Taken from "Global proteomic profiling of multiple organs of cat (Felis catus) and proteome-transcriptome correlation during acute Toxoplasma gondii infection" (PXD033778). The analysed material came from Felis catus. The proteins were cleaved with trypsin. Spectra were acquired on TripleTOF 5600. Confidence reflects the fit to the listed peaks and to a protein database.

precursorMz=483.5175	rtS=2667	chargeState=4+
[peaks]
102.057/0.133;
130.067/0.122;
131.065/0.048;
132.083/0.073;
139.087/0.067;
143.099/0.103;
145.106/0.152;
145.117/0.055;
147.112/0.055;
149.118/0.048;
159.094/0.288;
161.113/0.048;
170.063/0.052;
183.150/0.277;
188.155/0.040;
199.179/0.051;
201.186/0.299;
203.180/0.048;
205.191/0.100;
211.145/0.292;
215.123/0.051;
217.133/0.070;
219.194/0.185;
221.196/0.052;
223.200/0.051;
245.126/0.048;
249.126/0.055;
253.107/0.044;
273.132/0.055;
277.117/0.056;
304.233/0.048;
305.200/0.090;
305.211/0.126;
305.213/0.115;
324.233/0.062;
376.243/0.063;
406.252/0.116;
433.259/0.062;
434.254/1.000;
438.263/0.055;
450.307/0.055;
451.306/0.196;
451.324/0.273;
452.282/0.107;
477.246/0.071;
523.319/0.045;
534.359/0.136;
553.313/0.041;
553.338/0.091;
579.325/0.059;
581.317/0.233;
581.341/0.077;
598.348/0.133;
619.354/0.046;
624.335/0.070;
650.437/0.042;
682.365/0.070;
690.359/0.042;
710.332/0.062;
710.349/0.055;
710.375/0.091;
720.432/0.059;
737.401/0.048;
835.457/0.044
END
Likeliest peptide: [+304.2054]-EFEPLLNWM[+15.9949]K[+304.2054] (prob. 98%)
Modifications: an iTRAQ 8-plex tag on the N-terminus, oxidation on M9 and an iTRAQ 8-plex tag on K10 | Chemical formula: C76[13C]14H139N19[15N]2O23S | Monoisotopic mass: 1930.0484 Da | Explained intensity: 36% | Protein: Histidine kinase/HSP90-like ATPase domain-containing protein (HSP90B1, A0ABI7Y6C6) | Location: 614-623
Fragment annotation: b(1) (434.25); immonium W (159.09); y(1) (451.32); b(2) (581.32); y(2) (598.35); tag ion (305.21); a(1) (406.25); a(2) (553.34); b(3) (710.38); a(3) (682.37); y(3)-CH4SO (720.43)